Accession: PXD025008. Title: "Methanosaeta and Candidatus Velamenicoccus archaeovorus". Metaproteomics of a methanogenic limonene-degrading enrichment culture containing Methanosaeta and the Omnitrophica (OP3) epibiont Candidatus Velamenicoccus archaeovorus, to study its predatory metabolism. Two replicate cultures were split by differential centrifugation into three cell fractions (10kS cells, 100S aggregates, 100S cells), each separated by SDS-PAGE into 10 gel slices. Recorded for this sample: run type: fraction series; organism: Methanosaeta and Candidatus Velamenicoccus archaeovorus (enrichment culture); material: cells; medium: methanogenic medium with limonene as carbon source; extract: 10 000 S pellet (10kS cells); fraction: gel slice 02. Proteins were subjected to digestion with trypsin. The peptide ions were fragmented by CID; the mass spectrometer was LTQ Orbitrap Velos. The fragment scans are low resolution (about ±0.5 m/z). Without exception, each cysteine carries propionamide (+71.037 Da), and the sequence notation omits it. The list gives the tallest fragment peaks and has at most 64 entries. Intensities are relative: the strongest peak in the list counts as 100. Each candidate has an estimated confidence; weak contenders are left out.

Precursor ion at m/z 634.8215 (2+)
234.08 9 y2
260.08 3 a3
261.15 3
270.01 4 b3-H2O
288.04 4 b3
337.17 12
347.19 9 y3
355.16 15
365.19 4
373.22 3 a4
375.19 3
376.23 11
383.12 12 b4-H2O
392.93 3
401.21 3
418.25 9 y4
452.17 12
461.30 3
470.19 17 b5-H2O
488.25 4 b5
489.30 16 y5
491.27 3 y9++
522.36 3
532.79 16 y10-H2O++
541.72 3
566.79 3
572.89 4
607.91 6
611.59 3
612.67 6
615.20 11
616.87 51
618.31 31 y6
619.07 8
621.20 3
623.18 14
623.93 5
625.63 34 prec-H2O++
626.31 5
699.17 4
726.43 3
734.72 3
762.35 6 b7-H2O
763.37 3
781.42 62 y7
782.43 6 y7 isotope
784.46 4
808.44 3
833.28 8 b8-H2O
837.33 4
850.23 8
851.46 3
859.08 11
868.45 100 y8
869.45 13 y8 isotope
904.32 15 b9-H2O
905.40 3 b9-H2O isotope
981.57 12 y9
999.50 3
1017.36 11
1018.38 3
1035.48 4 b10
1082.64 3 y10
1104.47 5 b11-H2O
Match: EGTISYEAALSK 0.99
PTMs: none
Elemental formula: C55H89N13O21
Monoisotopic mass: 1267.6296 Da
Precursor mass error: -0.9 ppm
Cleavages seen: 9 of 11
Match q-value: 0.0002
Stretches of unproven order: E1-G2, S11-K12